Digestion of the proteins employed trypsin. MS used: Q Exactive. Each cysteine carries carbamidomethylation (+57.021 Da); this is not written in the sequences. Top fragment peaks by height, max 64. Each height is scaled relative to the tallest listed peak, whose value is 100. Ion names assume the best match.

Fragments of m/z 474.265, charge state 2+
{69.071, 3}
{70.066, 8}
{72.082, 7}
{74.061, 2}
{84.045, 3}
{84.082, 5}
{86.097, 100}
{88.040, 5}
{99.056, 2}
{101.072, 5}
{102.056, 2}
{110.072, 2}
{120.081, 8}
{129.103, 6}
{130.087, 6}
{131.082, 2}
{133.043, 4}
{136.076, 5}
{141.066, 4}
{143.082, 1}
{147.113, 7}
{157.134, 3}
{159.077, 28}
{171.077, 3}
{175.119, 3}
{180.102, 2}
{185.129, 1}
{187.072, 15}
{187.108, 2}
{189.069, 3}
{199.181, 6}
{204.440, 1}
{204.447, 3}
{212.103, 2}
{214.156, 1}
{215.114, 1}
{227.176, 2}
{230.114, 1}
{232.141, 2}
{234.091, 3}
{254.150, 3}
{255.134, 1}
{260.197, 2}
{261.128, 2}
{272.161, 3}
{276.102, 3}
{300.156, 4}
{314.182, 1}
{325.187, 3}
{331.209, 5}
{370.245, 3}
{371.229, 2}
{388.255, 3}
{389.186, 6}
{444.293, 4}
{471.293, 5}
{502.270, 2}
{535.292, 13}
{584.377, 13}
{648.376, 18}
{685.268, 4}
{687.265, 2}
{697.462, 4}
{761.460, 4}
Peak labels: 147.113 [y1 +K], 260.197 [y2 +I], 388.255 [y3 +Q], 535.292 [y4 +M(ox)], 648.376 [y5 +I], 761.460 [y6 +I], 187.072 [b2 +DA], 300.156 [b3 +I], 129.103 [y1-H2O], 130.087 [y1-NH3], 370.245 [y3-H2O], 371.229 [y3-NH3], 471.293 [y4-CH4SO], 584.377 [y5-CH4SO], 697.462 [y6-CH4SO], 88.040 [a1], 159.077 [a2], 272.161 [a3], 157.134 [int. AI-CO], 185.129 [int. AI], 199.181 [int. II-CO], 227.176 [int. II], 261.128 [int. IM(ox)], 276.102 [int. M(ox)Q], 389.186 [int. IM(ox)Q], 502.270 [int. IIM(ox)Q], 84.045 [imm(Q-NH3)], 84.082 [imm(K-NH3)], 86.097 [imm(L/I)], 101.072 [imm(Q)]
Proposed sequence: DAIIM(ox)QIK
Confidence: 99%
Mods: oxidation on M5
Theoretical neutral mass: 946.5158 Da
Matched intensity: 74%
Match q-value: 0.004
Neutral mass: 946.515 Da
Order not fixed by the main ion series: D1-A2